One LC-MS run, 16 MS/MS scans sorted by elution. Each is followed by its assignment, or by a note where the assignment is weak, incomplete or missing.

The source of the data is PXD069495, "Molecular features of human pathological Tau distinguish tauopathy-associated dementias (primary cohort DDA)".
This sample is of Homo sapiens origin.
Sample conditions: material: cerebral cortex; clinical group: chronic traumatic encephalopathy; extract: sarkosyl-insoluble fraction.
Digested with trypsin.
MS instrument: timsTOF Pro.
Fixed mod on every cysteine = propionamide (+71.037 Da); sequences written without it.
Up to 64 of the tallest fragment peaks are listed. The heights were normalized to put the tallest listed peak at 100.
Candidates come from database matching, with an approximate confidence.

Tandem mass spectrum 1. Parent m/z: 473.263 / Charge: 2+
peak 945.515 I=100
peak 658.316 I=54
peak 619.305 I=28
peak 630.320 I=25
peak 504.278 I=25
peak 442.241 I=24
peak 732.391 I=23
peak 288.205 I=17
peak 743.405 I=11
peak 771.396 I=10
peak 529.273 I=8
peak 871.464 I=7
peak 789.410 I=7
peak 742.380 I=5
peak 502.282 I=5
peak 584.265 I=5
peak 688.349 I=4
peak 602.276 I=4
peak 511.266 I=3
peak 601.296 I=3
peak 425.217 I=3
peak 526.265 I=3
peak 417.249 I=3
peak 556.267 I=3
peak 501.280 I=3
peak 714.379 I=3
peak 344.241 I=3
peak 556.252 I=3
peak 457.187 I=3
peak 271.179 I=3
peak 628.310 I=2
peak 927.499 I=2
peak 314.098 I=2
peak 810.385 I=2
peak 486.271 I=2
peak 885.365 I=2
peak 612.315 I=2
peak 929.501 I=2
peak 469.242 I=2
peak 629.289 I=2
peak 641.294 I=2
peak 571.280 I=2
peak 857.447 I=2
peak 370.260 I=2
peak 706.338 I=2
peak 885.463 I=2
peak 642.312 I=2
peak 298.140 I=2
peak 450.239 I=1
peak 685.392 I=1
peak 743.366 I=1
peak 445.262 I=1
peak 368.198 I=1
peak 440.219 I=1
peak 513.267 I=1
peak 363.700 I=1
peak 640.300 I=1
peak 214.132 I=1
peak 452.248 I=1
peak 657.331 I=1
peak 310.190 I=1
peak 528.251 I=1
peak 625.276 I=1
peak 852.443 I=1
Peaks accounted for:
* 945.515 = p
* 658.316 = b6
* 619.305 = y5
* 630.320 = a6
* 504.278 = y4
* 442.241 = b4
* 732.391 = y6
* 288.205 = y2
* 743.405 = a7
* 771.396 = b7
* 529.273 = b5
* 871.464 = y7-NH3
* 602.276 = y5-NH3
* 511.266 = b5-H2O
* 601.296 = y5-H2O
* 425.217 = b4-NH3
* 417.249 = y3
* 501.280 = a5
* 714.379 = y6-H2O
* 271.179 = y2-NH3
* 486.271 = y4-H2O
* 641.294 = b6-NH3
* 640.300 = b6-H2O
* 214.132 = b2
* 310.190 = b3-NH3
Best candidate: GRLDSELR
How sure: firm, 98%
Competing matches: none

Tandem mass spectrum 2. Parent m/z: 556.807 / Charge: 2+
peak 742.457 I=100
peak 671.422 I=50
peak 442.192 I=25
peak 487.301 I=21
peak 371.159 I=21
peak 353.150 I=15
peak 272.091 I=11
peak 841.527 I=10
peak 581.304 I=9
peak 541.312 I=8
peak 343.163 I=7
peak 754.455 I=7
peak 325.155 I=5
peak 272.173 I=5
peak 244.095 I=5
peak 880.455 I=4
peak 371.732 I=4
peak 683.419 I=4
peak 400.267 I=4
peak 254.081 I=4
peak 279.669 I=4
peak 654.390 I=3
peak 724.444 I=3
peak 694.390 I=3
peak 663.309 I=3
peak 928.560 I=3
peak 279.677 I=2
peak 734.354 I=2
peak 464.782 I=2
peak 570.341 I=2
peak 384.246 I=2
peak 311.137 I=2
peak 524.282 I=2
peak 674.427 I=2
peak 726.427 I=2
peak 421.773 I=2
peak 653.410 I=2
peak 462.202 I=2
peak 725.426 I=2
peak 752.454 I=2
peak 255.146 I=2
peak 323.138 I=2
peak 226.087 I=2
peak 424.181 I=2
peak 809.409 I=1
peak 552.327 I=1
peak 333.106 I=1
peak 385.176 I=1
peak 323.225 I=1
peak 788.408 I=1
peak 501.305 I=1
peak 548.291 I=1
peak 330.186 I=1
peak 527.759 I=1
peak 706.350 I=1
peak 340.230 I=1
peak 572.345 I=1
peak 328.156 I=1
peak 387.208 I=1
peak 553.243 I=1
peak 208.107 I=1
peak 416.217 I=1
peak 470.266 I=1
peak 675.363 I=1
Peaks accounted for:
* 671.422 = y6
* 442.192 = b5
* 487.301 = y4
* 541.312 = y5-NH3
* 272.173 = y2
* 279.669 = y5^2
* 654.390 = y6-NH3
* 653.410 = y6-H2O
* 255.146 = y2-NH3
* 424.181 = b5-H2O
* 385.176 = ASPE internal
* 548.291 = p-NH3^2
* 470.266 = y4-NH3
Best candidate: GASPELAKSPR
How sure: tentative, 55%
Competing matches: none

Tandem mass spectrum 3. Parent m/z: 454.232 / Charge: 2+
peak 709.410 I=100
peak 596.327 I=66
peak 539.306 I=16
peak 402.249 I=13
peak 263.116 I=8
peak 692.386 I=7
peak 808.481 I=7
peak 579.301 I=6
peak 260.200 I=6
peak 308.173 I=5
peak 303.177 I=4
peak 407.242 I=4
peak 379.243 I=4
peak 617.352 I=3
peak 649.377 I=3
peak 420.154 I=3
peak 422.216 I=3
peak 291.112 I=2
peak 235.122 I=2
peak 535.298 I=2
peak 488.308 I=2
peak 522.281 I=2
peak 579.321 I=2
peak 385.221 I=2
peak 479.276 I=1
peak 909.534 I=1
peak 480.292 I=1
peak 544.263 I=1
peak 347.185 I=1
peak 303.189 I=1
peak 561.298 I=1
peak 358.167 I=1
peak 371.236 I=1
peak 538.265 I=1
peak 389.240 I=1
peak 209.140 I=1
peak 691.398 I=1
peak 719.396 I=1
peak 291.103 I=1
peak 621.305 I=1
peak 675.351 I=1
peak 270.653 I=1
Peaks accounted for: nothing assigned
Best candidate: no reliable match

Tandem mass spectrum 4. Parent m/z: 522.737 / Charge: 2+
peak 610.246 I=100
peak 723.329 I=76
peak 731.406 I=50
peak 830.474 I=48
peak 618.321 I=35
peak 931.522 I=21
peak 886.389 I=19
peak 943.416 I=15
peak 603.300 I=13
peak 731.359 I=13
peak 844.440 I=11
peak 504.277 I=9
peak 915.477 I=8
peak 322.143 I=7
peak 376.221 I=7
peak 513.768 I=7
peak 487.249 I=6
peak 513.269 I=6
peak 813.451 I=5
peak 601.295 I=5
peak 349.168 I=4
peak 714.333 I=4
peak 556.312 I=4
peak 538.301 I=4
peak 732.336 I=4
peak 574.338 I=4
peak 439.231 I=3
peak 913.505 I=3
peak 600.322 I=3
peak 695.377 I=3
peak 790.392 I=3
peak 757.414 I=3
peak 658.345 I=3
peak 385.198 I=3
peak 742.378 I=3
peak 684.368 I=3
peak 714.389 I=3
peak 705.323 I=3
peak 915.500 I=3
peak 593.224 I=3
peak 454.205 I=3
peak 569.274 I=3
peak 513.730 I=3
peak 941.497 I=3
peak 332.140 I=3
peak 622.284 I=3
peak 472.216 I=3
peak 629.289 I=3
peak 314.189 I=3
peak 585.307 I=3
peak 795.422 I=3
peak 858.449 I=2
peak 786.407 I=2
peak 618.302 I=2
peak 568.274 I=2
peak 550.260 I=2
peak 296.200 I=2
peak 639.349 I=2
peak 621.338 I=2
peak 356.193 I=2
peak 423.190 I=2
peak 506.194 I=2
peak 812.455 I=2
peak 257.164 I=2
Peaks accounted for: nothing assigned
Best candidate: unidentified

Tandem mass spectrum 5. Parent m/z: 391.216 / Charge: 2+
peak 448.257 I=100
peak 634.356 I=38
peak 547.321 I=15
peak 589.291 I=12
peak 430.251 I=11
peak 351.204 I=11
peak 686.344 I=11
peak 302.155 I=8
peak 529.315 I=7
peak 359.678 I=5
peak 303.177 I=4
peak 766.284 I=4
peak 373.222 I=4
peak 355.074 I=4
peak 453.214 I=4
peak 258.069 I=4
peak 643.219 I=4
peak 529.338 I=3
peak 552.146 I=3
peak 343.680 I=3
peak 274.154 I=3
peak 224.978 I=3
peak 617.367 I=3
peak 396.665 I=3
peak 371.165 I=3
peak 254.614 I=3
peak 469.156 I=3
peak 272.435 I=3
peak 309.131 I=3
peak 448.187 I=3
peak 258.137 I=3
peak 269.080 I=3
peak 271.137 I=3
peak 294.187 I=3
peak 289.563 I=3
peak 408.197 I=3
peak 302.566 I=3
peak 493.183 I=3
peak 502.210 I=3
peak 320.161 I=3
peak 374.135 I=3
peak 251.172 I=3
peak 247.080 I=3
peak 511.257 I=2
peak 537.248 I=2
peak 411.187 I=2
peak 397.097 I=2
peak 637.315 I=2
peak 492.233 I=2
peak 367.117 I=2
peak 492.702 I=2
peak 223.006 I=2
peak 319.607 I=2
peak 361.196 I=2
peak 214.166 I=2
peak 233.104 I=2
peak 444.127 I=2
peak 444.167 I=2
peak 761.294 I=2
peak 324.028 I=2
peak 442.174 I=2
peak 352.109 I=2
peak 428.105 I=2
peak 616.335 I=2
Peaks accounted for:
* 448.257 = y4
* 634.356 = y6
* 547.321 = y5
* 351.204 = y3
* 616.335 = y6-H2O
Best candidate: FSVPGFK
How sure: good, 85%
Competing matches: none

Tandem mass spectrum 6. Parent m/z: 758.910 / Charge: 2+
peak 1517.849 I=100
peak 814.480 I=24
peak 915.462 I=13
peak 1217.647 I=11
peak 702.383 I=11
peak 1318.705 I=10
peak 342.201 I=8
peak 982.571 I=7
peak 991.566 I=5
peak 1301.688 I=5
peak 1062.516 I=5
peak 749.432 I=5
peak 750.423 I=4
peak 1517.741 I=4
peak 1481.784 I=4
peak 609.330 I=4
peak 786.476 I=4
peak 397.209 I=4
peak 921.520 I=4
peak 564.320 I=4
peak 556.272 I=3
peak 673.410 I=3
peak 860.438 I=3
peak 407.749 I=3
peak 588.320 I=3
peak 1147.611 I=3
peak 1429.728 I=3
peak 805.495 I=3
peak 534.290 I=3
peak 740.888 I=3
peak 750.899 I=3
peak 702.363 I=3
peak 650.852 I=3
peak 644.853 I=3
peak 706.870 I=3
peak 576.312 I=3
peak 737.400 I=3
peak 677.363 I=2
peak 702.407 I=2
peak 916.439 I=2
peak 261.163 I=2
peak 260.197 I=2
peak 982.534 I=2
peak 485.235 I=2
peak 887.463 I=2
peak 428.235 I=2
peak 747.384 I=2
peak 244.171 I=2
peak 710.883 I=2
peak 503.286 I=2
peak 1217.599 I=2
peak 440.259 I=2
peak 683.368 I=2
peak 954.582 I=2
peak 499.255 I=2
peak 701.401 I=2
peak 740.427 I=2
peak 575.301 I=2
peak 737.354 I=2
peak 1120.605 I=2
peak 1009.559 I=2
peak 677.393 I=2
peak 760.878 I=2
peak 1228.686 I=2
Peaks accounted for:
* 915.462 = y8
* 342.201 = b3
* 1062.516 = y9
* 588.320 = y10^2
* 644.853 = y11^2
* 747.384 = y6
Best candidate: EVLLFPAMKPEDK
How sure: fair, 65%
Competing matches: none

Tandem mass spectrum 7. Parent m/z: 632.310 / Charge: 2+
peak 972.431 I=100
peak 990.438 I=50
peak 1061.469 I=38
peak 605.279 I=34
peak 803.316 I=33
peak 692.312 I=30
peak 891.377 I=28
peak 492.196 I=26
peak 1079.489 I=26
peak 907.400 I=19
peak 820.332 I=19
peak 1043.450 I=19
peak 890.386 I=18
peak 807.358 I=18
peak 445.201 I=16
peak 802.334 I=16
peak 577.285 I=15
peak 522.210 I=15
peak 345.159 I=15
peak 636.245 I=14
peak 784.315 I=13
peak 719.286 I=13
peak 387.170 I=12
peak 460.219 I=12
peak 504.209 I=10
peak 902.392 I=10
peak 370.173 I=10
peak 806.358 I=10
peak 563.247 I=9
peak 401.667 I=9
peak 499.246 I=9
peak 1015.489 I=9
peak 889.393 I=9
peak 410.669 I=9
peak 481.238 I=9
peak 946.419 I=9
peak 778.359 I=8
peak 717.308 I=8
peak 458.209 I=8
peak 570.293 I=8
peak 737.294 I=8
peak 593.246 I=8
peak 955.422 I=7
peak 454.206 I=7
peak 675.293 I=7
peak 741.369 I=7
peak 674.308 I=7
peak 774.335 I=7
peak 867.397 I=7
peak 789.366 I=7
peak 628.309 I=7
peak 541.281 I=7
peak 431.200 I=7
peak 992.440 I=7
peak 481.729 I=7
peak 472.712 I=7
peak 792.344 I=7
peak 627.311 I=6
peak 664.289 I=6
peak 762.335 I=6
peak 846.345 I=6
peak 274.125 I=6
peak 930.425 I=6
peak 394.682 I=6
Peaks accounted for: nothing assigned
Best candidate: not identified
Several fragments fit a peptide of similar m/z: AVCM[Oxidation]LSNTTAIAEAWAR (3+, m/z 632.32): b3 345.159, b4 492.196, b5 605.279, b6 692.312, b7 806.358, b8 907.400, b10 1079.489

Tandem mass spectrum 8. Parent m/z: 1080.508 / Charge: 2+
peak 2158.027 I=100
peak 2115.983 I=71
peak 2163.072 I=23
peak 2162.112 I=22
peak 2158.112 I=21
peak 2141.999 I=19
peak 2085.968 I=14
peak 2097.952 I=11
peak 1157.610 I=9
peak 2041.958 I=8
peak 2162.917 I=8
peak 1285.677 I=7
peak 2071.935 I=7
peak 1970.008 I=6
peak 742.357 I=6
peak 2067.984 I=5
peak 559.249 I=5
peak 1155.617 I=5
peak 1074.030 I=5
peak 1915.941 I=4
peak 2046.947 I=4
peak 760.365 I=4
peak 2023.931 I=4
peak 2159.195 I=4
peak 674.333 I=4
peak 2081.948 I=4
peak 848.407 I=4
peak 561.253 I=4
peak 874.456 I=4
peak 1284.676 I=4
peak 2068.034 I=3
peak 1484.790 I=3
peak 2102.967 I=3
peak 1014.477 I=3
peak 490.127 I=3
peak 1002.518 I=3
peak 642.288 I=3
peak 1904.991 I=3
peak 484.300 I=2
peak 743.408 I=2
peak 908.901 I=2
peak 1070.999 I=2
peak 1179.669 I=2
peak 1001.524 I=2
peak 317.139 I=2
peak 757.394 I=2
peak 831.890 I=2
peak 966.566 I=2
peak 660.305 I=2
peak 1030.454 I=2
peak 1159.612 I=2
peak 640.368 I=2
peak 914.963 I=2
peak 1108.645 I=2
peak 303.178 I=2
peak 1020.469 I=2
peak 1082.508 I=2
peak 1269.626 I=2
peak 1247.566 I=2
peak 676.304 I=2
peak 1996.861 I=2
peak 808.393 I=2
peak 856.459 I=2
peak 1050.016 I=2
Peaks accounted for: nothing assigned
Best candidate: no confident match

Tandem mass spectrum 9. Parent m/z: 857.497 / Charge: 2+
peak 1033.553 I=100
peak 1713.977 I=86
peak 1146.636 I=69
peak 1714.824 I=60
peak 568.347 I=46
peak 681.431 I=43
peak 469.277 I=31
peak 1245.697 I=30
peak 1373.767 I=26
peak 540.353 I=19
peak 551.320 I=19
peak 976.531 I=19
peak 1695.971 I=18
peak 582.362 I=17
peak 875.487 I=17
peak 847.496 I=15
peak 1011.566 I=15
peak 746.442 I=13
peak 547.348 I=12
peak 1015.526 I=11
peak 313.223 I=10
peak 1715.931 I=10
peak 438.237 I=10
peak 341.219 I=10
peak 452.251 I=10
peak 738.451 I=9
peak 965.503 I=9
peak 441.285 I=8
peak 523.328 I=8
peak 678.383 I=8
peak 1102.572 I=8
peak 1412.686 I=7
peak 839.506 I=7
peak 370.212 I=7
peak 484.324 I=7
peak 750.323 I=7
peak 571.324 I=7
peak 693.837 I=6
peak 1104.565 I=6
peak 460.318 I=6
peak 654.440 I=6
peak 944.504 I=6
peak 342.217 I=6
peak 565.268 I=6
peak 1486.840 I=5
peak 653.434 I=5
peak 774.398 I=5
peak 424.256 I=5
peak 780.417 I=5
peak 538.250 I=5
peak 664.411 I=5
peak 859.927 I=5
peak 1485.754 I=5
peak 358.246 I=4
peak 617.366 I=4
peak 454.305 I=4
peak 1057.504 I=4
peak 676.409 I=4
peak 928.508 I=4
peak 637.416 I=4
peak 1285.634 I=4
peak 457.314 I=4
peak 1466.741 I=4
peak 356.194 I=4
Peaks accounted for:
* 1713.977 = p
* 1146.636 = y12
* 568.347 = b6
* 469.277 = b5
* 1245.697 = y13
* 540.353 = a6
* 551.320 = b6-NH3
* 452.251 = b5-NH3
* 965.503 = b12-NH3
* 441.285 = a5
* 356.194 = b4
Best candidate: GNALLVGVGGSGKQSLTR
How sure: tentative, 45%
Competing matches: none

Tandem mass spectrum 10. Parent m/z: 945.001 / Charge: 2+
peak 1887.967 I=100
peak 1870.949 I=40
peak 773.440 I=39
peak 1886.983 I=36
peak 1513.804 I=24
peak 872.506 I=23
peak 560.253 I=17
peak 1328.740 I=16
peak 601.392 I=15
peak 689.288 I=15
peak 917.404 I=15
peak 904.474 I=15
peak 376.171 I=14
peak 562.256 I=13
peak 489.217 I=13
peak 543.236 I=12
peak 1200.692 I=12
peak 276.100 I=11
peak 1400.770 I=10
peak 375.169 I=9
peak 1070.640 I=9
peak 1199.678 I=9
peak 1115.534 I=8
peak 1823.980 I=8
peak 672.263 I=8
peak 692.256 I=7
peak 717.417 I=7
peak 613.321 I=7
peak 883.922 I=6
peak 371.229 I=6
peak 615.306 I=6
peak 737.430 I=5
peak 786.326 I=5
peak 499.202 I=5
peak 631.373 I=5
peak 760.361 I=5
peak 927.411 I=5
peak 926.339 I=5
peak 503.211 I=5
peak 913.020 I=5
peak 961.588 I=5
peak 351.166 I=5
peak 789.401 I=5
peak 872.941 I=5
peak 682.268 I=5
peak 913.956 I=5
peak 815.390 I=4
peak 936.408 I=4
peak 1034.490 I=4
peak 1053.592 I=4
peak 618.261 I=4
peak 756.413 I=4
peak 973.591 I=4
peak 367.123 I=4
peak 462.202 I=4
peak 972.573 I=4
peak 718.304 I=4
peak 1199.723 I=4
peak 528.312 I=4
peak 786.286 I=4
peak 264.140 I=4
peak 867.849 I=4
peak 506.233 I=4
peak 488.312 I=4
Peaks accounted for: nothing assigned
Best candidate: unidentified

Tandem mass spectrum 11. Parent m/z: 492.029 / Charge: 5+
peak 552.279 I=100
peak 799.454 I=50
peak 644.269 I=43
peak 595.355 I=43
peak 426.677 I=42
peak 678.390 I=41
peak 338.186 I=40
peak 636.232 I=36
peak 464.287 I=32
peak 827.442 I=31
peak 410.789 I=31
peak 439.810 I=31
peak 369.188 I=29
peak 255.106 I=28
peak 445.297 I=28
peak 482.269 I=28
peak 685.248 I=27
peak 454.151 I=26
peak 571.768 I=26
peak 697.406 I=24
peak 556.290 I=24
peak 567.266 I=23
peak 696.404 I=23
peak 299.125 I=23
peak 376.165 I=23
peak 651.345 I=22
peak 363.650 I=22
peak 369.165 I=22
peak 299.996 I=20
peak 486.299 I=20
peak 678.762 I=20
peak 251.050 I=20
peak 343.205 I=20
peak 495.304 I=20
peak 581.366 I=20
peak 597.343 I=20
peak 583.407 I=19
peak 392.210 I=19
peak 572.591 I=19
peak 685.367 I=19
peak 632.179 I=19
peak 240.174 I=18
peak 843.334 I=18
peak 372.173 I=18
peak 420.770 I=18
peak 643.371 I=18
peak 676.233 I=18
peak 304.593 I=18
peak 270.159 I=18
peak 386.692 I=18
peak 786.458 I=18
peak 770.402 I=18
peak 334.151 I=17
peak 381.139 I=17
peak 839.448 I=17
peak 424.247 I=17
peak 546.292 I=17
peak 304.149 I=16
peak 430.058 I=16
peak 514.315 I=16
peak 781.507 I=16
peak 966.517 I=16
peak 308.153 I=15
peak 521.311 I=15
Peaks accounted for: nothing assigned
Best candidate: unassigned

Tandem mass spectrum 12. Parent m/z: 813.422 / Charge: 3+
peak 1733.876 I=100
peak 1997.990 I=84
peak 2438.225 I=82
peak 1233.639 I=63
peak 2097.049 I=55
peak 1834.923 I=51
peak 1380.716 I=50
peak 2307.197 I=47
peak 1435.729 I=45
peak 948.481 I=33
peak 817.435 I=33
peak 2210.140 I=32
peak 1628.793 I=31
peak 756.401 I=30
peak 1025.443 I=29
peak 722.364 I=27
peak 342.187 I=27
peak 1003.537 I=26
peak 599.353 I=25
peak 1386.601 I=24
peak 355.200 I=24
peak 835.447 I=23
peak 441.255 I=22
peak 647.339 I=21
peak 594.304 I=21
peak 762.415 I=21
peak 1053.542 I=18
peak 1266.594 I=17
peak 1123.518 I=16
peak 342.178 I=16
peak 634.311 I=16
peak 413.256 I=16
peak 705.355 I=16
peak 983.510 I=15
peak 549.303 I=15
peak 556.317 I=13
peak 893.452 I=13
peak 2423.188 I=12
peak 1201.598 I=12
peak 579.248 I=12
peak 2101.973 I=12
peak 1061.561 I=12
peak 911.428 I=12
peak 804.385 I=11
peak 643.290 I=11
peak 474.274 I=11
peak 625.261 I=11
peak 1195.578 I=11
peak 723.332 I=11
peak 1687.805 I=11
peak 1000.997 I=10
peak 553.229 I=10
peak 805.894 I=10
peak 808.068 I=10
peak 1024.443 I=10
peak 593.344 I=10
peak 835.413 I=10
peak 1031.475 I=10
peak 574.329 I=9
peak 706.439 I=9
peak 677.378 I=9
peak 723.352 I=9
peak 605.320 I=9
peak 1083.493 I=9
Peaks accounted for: nothing assigned
Best candidate: unassigned

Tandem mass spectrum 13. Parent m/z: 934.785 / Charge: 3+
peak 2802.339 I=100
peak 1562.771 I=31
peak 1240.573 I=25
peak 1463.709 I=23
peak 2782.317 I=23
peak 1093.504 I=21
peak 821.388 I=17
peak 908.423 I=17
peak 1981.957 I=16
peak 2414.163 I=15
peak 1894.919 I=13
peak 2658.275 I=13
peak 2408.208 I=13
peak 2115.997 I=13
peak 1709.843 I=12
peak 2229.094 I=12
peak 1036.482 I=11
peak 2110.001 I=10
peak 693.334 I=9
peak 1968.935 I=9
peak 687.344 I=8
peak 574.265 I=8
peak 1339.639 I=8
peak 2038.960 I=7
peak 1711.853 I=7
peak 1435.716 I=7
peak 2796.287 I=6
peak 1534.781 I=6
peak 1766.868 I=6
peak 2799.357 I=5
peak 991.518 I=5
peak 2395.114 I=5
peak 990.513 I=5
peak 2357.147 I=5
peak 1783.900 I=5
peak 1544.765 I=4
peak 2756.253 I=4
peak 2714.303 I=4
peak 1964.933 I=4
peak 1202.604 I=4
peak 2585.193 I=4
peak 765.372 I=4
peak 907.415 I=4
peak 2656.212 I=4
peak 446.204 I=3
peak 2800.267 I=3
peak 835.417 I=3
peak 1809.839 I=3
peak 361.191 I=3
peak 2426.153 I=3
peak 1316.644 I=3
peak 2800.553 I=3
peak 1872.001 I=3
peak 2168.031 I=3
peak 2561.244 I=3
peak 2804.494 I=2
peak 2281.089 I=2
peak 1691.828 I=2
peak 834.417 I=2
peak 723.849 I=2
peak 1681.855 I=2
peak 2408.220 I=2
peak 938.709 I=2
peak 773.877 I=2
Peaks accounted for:
* 2802.339 = p
* 1562.771 = y14
* 1463.709 = y13
* 1093.504 = b20^2
* 1339.639 = b13
* 991.518 = y9
* 1544.765 = y14-H2O
* 2656.212 = b25
* 723.849 = y13-NH3^2
Best candidate: DFAQASSYADIAVNSDRYNPAALTNK
How sure: speculative, 35%
Competing matches: none

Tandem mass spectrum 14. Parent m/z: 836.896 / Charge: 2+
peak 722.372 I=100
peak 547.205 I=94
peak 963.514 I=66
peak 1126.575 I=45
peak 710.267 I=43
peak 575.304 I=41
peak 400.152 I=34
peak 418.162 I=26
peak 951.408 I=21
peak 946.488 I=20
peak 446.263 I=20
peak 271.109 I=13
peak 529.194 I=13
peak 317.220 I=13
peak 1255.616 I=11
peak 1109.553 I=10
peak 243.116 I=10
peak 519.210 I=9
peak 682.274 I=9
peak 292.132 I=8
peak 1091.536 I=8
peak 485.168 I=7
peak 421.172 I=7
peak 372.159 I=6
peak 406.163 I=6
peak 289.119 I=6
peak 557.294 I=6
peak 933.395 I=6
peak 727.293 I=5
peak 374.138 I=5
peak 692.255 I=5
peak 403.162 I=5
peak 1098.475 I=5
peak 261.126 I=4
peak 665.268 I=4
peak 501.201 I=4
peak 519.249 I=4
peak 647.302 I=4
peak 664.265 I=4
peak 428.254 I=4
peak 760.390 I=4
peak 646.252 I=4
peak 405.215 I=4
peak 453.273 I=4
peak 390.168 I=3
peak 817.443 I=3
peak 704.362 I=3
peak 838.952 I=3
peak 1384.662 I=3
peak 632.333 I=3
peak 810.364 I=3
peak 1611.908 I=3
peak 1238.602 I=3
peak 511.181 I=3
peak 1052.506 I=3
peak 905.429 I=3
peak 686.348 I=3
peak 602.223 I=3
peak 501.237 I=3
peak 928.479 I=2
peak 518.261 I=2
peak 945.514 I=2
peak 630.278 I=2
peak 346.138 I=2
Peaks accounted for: nothing assigned
Best candidate: no confident match

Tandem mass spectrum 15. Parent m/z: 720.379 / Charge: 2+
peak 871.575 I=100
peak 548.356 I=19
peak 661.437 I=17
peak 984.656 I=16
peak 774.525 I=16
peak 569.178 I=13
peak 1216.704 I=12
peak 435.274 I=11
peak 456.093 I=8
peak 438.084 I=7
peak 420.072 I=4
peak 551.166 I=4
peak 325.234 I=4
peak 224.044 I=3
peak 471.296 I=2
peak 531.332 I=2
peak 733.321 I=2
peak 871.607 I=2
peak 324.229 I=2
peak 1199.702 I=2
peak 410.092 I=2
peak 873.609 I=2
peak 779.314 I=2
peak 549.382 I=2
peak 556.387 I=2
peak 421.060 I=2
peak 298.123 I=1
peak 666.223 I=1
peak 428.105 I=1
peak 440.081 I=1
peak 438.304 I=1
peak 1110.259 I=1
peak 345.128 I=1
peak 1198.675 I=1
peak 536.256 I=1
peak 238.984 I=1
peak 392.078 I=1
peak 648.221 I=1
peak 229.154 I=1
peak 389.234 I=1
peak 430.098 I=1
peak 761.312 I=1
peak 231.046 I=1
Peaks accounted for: nothing assigned
Best candidate: none found

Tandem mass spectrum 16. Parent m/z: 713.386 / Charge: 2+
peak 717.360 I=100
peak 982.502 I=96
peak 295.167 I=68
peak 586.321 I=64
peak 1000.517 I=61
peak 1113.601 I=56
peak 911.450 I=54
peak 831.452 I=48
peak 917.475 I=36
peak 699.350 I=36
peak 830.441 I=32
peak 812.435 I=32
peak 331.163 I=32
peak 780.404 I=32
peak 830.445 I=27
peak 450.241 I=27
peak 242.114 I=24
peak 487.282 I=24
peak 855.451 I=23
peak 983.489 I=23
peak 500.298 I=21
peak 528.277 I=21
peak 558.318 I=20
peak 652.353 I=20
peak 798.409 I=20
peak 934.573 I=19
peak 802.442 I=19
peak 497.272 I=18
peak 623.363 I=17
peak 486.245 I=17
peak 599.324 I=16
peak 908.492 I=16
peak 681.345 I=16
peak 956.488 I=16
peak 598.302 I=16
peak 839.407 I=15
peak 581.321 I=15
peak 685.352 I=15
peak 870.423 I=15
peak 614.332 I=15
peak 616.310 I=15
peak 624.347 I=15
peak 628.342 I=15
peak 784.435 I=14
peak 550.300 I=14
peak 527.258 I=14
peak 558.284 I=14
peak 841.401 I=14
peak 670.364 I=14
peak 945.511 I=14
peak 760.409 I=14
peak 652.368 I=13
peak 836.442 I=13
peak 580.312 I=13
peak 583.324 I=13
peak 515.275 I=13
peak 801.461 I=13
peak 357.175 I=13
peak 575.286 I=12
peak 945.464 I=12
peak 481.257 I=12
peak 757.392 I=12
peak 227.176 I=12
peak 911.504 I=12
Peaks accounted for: nothing assigned
Best candidate: unknown